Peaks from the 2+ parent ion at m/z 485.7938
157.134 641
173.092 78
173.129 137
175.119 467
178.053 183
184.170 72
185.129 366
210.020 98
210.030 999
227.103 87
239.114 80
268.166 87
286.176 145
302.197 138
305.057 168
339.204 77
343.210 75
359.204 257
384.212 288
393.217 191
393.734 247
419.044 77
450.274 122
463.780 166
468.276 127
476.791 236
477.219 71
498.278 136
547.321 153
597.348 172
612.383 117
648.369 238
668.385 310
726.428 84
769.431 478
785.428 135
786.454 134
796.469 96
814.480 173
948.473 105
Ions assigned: 175.119 [y1], 359.204 [y3], 343.210 [y6++], 786.454 [y7], 393.734 [y7++], 450.274 [y8++], 185.129 [b2], 286.176 [b3], 612.383 [b6], 796.469 [b8], 498.278 [y4-NH3], 597.348 [y5-NH3], 668.385 [y6-NH3], 769.431 [y7-NH3], 268.166 [b3-H2O], 339.204 [b4-H2O], 157.134 [a2], 476.791 [precursor-H2O++], 173.092 [int TA]
Top hit: ALTAVRPSR (very high, 99%)
Mass error: +1.1 ppm; Share of listed intensity explained: 53%; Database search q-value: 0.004; Source protein: V-type proton ATPase subunit S1 (Atp6ap1, Q9R1Q9); Location: 214-222; Protein's organism: Mus musculus; Precursor neutral mass: 969.573 Da; Termini: one end was not made by the enzyme

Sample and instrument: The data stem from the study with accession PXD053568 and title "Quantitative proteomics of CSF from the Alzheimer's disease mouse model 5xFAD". Species sampled: Mus musculus. Proteins were subjected to digestion with trypsin. Peptides were fragmented with HCD and the spectra were recorded on Q Exactive HF.